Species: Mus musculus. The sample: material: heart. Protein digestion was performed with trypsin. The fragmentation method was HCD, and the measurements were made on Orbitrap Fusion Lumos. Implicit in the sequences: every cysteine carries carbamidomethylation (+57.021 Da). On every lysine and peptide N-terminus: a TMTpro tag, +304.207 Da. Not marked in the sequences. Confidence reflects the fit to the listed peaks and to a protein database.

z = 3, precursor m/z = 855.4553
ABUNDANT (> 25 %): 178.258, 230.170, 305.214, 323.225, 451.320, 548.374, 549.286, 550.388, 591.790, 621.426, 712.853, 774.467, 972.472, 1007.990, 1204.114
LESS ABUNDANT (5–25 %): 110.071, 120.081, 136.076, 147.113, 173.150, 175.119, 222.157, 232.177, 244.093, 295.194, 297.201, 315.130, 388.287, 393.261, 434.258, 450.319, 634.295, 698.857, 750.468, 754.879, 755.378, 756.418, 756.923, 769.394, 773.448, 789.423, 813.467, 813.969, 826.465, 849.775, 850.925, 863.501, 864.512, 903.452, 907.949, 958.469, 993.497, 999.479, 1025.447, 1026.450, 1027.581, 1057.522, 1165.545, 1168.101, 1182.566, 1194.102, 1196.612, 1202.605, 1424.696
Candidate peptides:
1. EDTNRFDLELYNEAVK (very strong, 99%)
Mods: only the fixed ones
Chemical formula: C101[13C]14H180N24[15N]4O37
Monoisotopic mass: 2563.3415 Da
Share of listed intensity explained: 52%
Bond coverage: 10 of 15
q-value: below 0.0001
Protein match: Replication protein A 14 kDa subunit (Rpa3, Q9CQ71)
Position in protein: 89-104
Species: Mus musculus
Order not fixed by the main ion series: T3-D7, L8-E9
Peaks accounted for: 451.320 [y(1)+], 550.388 [y(2)+], 621.426 [y(3)+], 750.468 [y(4)+], 864.512 [y(5)+], 1027.581 [y(6)+], 434.258 [b(1)+], 549.286 [b(2)+], 1182.566 [b(7)+], 591.790 [b(7)++], 1424.696 [b(9)+], 712.853 [b(9)++], 769.394 [b(10)++], 850.925 [b(11)++], 907.949 [b(12)++], 972.472 [b(13)++], 1007.990 [b(14)++], 1057.522 [b(15)++], 903.452 [b(5)-NH3+], 1165.545 [b(7)-NH3+], 999.479 [b(14)-NH3++], 849.775 [parent-NH3+++], 244.093 [internal-NE], 315.130 [internal-NEA], 120.081 [Imm-F], 136.076 [Imm-Y], 305.214 [tag ion]